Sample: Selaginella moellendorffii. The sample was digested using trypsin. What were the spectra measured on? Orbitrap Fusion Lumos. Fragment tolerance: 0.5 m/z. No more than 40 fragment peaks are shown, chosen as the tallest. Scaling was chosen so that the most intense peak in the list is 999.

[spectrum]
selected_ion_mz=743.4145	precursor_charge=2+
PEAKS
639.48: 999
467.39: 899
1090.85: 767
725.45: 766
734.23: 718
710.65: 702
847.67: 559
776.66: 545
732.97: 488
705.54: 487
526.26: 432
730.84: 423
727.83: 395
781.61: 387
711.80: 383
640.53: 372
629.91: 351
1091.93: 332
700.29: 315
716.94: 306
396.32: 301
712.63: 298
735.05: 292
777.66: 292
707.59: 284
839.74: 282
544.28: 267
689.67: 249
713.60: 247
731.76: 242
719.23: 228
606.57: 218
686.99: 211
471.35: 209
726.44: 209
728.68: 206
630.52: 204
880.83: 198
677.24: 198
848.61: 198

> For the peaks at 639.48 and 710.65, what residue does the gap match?
The difference is 71.17, which corresponds to alanine (A), residue mass 71.04.

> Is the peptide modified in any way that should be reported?
Yes (acetylation on the N-terminus).

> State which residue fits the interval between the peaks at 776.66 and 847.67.
They sit 71.01 apart, and that matches alanine (A) (residue mass 71.04).

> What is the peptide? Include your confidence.
(ac)-ANPAPIVAAPAPAQR, probability 0.99

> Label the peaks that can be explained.
639.48 -> y6 | 1090.85 -> y11 | 734.23 -> precursor-H2O^2 | 710.65 -> y7 | 847.67 -> b9 | 776.66 -> b8 | 705.54 -> b7 | 781.61 -> y8 | 711.80 -> y7 iso1 | 640.53 -> y6 iso1 | 1091.93 -> y11 iso1 | 396.32 -> b4 | 777.66 -> b8 iso1 | 606.57 -> b6 | 686.99 -> y14^2 | 471.35 -> y4 | 880.83 -> y9 | 848.61 -> b9 iso1

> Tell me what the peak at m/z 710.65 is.
Peak m/z 710.65 -> y7: the last 7 residues (APAPAQR), charge 1+.

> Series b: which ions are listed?
b4, b6, b7, b8 and b9.